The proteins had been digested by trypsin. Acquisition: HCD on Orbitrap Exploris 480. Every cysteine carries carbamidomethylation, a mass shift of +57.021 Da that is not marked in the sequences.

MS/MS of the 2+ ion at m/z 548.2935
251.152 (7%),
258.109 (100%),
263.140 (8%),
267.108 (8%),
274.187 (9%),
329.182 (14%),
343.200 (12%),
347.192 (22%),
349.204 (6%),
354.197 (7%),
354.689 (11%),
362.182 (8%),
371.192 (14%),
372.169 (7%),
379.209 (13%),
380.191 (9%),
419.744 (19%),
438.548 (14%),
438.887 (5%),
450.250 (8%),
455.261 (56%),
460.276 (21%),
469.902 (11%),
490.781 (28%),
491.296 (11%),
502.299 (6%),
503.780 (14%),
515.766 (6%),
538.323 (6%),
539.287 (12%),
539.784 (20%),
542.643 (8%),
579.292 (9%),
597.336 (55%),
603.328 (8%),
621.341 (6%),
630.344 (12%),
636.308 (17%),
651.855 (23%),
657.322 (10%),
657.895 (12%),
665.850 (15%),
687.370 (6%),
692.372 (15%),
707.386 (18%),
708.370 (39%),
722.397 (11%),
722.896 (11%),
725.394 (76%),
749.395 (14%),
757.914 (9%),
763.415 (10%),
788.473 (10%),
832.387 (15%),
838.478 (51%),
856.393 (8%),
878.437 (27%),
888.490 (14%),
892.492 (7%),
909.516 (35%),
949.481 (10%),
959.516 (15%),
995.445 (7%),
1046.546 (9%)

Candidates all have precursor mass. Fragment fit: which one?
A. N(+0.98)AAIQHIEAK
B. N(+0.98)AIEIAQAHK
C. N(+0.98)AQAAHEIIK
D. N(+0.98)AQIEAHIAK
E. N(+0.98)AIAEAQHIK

N(+0.98)AAIQHIEAK, choice A.

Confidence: 99%
Peaks accounted for: [(251.152, "int HI"), (258.109, "b_3"), (329.182, "y_3-H2O"), (343.200, "a_4"), (347.192, "y_3"), (354.197, "y_6-H2O++"), (354.689, "y_6-NH3++"), (362.182, "int HIE-H2O"), (371.192, "b_4"), (379.209, "int IQH"), (380.191, "int HIE"), (419.744, "y_7++"), (450.250, "int AIQH"), (455.261, "y_8++"), (460.276, "y_4"), (490.781, "y_9++"), (539.287, "prec-H2O++"), (539.784, "prec-NH3++"), (597.336, "y_5"), (636.308, "b_6"), (707.386, "y_6-H2O"), (708.370, "y_6-NH3"), (725.394, "y_6"), (749.395, "b_7"), (838.478, "y_7"), (878.437, "b_8"), (892.492, "y_8-NH3"), (909.516, "y_8"), (949.481, "b_9")]